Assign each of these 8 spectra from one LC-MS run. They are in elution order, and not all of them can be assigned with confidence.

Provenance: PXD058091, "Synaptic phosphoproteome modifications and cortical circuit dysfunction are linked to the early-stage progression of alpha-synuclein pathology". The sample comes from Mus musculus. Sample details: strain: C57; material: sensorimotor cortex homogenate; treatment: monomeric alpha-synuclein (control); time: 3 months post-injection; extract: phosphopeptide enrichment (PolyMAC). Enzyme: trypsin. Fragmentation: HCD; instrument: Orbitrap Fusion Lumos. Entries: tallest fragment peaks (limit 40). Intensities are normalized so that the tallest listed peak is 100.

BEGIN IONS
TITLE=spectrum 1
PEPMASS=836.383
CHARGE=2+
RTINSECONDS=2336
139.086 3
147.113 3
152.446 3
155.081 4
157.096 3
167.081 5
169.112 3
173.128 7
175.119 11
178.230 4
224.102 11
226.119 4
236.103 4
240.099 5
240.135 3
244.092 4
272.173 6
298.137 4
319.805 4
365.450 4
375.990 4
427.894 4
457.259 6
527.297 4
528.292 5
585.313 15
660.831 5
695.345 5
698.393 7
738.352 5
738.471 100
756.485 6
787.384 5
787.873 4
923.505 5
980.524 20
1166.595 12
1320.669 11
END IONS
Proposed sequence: PSS[Phospho]PGGEGPQLGAAGGPR, fair, 80% / PS[Phospho]SPGGEGPQLGAAGGPR, speculative, 20%
The doubt is over which residue is modified.
Peak assignments (best match): a2 157.096; b2-H2O 167.081; y1 175.119; GGE internal 244.092; y2 272.173; y5 457.259; y6 528.292; y7 585.313; y15^2 660.831; y16-H3PO4^2 695.345; y8 698.393; precursor-H3PO4^2 787.384; y10 923.505; y11 980.524; y13 1166.595; y15 1320.669

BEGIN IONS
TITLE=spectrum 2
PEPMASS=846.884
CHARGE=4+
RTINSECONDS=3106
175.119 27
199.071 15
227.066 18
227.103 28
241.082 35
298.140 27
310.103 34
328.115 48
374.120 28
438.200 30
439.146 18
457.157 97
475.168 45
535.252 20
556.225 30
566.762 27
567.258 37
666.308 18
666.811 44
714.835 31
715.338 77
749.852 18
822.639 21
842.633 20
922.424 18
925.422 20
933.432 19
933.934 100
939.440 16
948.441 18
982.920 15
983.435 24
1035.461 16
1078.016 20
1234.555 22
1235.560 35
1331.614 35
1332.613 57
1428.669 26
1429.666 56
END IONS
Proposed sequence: not identified

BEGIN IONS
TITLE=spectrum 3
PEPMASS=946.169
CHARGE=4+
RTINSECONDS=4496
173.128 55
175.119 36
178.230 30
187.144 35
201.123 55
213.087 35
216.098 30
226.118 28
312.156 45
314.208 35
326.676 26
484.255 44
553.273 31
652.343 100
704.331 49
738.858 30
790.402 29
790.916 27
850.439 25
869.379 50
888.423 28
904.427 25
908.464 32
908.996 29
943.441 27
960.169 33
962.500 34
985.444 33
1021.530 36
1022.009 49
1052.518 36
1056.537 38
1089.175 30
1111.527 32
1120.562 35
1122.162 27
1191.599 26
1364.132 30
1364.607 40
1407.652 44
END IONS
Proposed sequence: TLKES[Phospho]DSAEGDETES[Phospho]PEQLVREPWGPTPAPPDR as its M+1 isotope, tentative, 40% / TLKESDS[Phospho]AEGDETES[Phospho]PEQLVREPWGPTPAPPDR as its M+1 isotope, speculative, 25% / T[Phospho]LKESDSAEGDETES[Phospho]PEQLVREPWGPTPAPPDR as its M+1 isotope, speculative, 20%
The doubt is over which residue is modified.
Peak assignments (best match): y1 175.119; a2 187.144; y6^2 326.676; y4 484.255; y6 652.343; y8 850.439; y16^2 908.464; b9-H3PO4 943.441; y18^2 1021.530; y20-H3PO4^2 1120.562

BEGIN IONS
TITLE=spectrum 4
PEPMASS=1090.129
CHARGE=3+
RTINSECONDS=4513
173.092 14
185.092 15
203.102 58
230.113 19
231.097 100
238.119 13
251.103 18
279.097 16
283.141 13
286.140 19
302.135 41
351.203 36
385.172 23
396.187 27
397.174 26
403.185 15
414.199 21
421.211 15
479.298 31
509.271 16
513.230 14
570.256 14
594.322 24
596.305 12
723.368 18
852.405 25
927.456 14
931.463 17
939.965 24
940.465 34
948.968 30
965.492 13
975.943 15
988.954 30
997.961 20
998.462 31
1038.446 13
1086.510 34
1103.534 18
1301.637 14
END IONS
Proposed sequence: TEATQGLDY[Phospho]VPS[Phospho]AGTIS[Phospho]PTSSLEEDKGFK, speculative, 10% / TEATQGLDYVPS[Phospho]AGTIS[Phospho]PTS[Phospho]SLEEDKGFK, speculative, 5% / TEATQGLDYVPS[Phospho]AGTIS[Phospho]PTSS[Phospho]LEEDKGFK, speculative, 5% / TEATQGLDY[Phospho]VPSAGTIS[Phospho]PTS[Phospho]SLEEDKGFK, speculative, 5%
The doubt is over which residue is modified.
Peak assignments (best match): AT internal 173.092; a2 203.102; TQ internal 230.113; b2 231.097; GLD internal 286.140; b3 302.135; y3 351.203; b4-H2O 385.172; b4 403.185; QGLD internal 414.199; y4 479.298; b5-H2O 513.230; b6-H2O 570.256; y5 594.322; y6 723.368; y7 852.405; y8 965.492

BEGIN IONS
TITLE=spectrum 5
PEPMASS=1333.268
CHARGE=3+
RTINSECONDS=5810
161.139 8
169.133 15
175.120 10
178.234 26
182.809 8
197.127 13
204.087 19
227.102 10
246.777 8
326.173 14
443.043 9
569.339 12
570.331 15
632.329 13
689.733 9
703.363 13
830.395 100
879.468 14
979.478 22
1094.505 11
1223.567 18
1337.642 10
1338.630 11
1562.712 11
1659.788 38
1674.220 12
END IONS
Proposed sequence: SNTDSAMVLEEGS[Phospho]PGETQVPVEPPELEDFEAALGTDR as its M+1 isotope, speculative, 25% / S[Phospho]NTDSAMVLEEGSPGETQVPVEPPELEDFEAALGTDR as its M+1 isotope, speculative, 15% / SNTDS[Phospho]AMVLEEGSPGETQVPVEPPELEDFEAALGTDR as its M+1 isotope, speculative, 10% / SNT[Phospho]DSAMVLEEGSPGETQVPVEPPELEDFEAALGTDR as its M+1 isotope, speculative, 5%
The doubt is over which residue is modified.
Peak assignments (best match): VP-CO internal 169.133; y1 175.120; VP internal 197.127; EP internal 227.102; y6 632.329; y7 703.363; y15^2 830.395; y9 979.478; y10 1094.505; y11 1223.567; y14 1562.712; y15 1659.788

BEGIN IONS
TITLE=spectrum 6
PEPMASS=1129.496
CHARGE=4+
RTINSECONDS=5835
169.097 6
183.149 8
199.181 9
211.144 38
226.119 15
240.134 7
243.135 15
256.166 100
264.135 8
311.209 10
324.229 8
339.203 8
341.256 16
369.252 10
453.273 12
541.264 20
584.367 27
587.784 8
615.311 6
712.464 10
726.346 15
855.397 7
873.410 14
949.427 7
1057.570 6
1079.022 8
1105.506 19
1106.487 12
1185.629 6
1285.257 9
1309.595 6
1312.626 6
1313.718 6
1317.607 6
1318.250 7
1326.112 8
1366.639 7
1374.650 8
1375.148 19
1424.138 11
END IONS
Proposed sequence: AALIPAGLS[Phospho]DGQFYS[Phospho]PPESEAGS[Phospho]EEEAEEKQESEKPLLEL, speculative, 15% / AALIPAGLS[Phospho]DGQFYS[Phospho]PPES[Phospho]EAGSEEEAEEKQESEKPLLEL, speculative, 15% / AALIPAGLSDGQFYS[Phospho]PPES[Phospho]EAGS[Phospho]EEEAEEKQESEKPLLEL, speculative, 5% / AALIPAGLS[Phospho]DGQFY[Phospho]S[Phospho]PPESEAGSEEEAEEKQESEKPLLEL, speculative, 5%
The doubt is over which residue is modified.
Peak assignments (best match): PAG internal 226.119; y2-H2O 243.135; b3 256.166; LIP internal 324.229; IPAG internal 339.203; a4 341.256; b4 369.252; PLLE internal 453.273; y5 584.367; y6 712.464; y9 1057.570; y10 1185.629; y11 1313.718; y25-NH3^2 1424.138

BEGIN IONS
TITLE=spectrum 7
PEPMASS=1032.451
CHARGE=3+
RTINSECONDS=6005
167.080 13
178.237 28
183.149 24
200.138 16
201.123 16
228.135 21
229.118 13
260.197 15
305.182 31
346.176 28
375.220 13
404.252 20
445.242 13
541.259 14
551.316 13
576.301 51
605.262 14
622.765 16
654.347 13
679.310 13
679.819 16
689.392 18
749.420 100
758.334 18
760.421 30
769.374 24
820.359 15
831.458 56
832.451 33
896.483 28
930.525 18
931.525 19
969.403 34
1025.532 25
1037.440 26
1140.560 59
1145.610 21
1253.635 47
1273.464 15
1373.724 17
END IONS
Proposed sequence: MKESETFS[Phospho]DSS[Phospho]PIEIIDEFPTFVSAK as its M+1 isotope, speculative, 35% / MKESET[Phospho]FSDSS[Phospho]PIEIIDEFPTFVSAK as its M+1 isotope, speculative, 25% / MKESETFSDS[Phospho]S[Phospho]PIEIIDEFPTFVSAK as its M+1 isotope, speculative, 10% / MKESETFS[Phospho]DS[Phospho]SPIEIIDEFPTFVSAK as its M+1 isotope, speculative, 5%
The doubt is over which residue is modified.
Peak assignments (best match): y2-H2O 200.138; y2-NH3 201.123; y3 305.182; FPT internal 346.176; y7^2 375.220; y4 404.252; PTFV internal 445.242; y5 551.316; b5 605.262; y7 749.420; y8 896.483; y9 1025.532; b9-H3PO4 1037.440; y10 1140.560; y11 1253.635

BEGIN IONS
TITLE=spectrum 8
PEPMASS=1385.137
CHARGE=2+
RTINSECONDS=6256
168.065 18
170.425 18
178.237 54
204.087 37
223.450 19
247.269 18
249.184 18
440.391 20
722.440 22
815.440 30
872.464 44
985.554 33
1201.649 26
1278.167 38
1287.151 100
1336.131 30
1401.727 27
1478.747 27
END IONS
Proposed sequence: KGS[Phospho]LS[Phospho]IEDTFESISELGPLELMGR as its M+1 isotope, speculative, 15% / KGSLS[Phospho]IEDT[Phospho]FESISELGPLELMGR as its M+1 isotope, speculative, 10% / KGS[Phospho]LSIEDT[Phospho]FESISELGPLELMGR as its M+1 isotope, speculative, 10% / KGSLSIEDTFES[Phospho]IS[Phospho]ELGPLELMGR as its M+1 isotope, speculative, 5%
The doubt is over which residue is modified.
Peak assignments (best match): y7 815.440; y8 872.464; y9 985.554; y13 1401.727